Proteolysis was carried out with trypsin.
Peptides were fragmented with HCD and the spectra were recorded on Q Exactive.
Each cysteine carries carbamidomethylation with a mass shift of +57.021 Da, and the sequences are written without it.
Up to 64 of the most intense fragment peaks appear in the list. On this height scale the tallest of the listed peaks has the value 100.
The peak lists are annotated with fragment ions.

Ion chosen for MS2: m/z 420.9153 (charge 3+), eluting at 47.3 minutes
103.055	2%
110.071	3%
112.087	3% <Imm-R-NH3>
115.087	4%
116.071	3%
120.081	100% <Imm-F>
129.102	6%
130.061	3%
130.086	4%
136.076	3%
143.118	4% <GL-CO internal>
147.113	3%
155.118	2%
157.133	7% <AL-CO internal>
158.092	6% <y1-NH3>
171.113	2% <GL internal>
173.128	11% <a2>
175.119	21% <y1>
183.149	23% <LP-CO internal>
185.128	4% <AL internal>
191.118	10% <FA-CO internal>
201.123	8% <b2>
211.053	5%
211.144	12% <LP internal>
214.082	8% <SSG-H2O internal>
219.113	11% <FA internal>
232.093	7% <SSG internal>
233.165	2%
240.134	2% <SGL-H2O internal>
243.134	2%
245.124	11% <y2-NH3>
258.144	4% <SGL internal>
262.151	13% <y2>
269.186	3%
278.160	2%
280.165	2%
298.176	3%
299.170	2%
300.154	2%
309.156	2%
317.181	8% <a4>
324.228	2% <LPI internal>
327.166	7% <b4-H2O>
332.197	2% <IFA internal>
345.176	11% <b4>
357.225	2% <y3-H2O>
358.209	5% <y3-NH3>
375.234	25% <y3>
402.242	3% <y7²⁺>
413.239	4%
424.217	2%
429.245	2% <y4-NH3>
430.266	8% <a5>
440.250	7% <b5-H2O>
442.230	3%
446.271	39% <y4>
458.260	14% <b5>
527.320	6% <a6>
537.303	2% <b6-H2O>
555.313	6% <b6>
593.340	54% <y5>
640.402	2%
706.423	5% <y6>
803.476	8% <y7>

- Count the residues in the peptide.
  12 amino acid residues.

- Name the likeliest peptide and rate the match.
  - LSSGLPIFALSR, probability 0.98